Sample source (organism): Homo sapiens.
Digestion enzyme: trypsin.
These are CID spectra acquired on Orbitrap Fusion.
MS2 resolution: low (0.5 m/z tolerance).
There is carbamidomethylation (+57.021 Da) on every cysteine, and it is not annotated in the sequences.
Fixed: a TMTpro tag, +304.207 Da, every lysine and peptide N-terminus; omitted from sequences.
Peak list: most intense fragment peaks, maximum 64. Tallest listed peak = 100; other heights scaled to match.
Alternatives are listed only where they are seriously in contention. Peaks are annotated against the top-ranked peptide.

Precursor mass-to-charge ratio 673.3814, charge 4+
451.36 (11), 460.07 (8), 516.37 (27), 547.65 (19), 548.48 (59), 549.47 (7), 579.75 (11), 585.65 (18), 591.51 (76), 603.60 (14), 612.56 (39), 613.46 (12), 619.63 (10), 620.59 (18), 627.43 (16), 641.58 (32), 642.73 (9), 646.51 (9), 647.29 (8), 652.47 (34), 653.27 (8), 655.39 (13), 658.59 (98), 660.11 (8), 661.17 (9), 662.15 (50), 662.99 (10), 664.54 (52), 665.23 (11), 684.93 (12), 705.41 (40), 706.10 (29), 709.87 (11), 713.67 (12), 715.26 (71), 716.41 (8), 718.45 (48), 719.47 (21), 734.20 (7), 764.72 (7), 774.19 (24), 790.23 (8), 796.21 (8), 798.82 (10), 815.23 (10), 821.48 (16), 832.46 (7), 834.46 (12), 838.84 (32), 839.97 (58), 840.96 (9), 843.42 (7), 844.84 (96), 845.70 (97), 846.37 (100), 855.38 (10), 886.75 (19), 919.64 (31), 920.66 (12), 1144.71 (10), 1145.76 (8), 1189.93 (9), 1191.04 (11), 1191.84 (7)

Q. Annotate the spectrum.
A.
658.59: y12+++
591.51: y10+++
715.26: b14+++
548.48: y2+
662.15: y6++
718.45: b4+
612.56: y5++
641.58: b9++
919.64: b6+
774.19: y8++
719.47: b4+ iso1
886.75: y10++
620.59: y11+++
603.60: b3+
684.93: b10++
920.66: b6+ iso1
451.36: y1+
1144.71: b8+
1145.76: b8+ iso1
549.47: y2+ iso1
832.46: b5+

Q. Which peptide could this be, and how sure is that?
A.
- GIQDNSPQHSVENKPK: confident

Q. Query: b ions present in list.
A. b3, b4, b5, b6, b8, b9, b10 and b14.

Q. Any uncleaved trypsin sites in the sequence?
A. None.